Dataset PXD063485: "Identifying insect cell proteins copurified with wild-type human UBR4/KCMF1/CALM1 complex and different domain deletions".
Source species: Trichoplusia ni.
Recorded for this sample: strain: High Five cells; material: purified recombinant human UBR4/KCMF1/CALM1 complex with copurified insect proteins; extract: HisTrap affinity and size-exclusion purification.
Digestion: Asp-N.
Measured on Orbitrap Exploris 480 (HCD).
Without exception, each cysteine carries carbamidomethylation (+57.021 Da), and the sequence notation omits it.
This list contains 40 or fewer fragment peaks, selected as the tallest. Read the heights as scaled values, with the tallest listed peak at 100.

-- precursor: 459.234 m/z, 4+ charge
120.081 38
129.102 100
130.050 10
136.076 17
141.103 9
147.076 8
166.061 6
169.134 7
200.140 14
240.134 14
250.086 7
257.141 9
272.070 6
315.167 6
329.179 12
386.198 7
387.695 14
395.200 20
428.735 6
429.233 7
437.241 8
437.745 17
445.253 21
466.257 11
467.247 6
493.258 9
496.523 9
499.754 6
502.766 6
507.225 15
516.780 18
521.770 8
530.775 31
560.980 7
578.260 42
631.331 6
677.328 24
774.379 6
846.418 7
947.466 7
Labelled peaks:
| m/z | ion |
|---|---|
| 250.086 | y2 |
| 315.167 | b3 |
| 386.198 | b8-18^2+ |
| 387.695 | y7^2+ |
| 395.200 | b8^2+ |
| 493.258 | b10-18^2+ |
| 507.225 | y4 |
| 521.770 | b11-18^2+ |
| 530.775 | b11^2+ |
| 578.260 | y5 |
| 631.331 | b6 |
| 677.328 | y6 |
| 774.379 | y7 |
Putative peptide: KGEMKGSAITGPVAKECA - good, 90%
Bonds covered: 8 of 17 | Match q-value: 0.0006 | Protein match: Large ribosomal subunit protein uL14 (LOC113504069, A0A7E5WNQ1) | Order taken from the database: K1-E3, M4-G6, S7-A8, I9-G11, K15-E16, C17-A18